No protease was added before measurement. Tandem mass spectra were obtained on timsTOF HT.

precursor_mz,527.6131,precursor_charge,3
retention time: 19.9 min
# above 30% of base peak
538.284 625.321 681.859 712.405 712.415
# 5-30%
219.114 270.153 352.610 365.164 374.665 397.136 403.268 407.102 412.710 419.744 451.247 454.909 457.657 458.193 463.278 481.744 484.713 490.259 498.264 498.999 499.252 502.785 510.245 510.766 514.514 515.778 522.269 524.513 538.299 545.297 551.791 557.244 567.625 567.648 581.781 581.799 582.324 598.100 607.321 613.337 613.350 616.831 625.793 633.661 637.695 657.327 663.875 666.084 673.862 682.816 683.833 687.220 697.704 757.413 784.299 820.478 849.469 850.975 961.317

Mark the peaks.
219.114 b2 | 454.909 y12^3 | 538.284 y9^2 | 581.799 y10^2 | 613.337 y5 | 625.321 y11^2 | 681.859 y12^2 | 712.405 y6 | 849.469 y7

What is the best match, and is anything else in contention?
AFLSSPEHVNRPIN
Confidence: 99%
Alternatives: -